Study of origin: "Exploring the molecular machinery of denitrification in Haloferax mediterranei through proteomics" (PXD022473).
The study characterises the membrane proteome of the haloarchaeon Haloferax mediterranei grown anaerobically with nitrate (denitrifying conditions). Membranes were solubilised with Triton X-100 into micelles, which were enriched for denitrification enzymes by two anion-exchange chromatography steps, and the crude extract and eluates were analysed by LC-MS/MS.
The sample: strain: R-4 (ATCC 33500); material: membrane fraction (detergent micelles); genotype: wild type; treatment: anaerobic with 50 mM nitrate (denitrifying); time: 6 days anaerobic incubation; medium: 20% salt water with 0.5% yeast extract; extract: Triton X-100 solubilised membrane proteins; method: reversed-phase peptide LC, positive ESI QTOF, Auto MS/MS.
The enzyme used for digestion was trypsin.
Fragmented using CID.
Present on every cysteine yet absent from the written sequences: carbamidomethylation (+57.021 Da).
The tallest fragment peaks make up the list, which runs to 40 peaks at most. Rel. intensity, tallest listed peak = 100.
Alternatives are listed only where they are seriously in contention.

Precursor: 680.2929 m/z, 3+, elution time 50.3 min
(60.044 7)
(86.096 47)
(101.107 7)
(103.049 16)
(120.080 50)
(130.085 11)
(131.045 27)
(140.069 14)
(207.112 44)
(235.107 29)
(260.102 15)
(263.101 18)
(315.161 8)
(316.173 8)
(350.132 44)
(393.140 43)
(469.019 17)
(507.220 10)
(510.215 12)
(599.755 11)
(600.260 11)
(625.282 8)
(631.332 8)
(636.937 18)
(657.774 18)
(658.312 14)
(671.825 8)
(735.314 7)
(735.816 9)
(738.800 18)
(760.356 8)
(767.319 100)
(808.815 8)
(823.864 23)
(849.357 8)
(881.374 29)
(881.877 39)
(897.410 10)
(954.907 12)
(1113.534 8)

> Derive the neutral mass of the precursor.
By the relation M = (m/z − 1.00728) × 3, M is 2037.857 Da.

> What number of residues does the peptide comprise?
Residue count: 17.

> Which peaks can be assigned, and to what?
* 60.044 = imm. S
* 86.096 = imm. L/I
* 101.107 = imm. K
* 103.049 = a1
* 120.080 = imm. F
* 130.085 = y1-NH3
* 131.045 = b1
* 235.107 = internal FD-CO
* 260.102 = b2-H2O
* 263.101 = internal FD
* 393.140 = b3
* 510.215 = y4
* 599.755 = y10++
* 600.260 = y10++ isotope
* 636.937 = y16+++
* 735.314 = y13-CH4SO++
* 735.816 = y13-CH4SO++ isotope
* 738.800 = y12++
* 760.356 = y6
* 767.319 = y13++
* 823.864 = y14++
* 881.374 = y15++
* 881.877 = y15++ isotope
* 897.410 = y7
* 954.907 = y16++

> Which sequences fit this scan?
(carb)-SFDIGYDGEDHHIM(ox)SEK - strong, 90%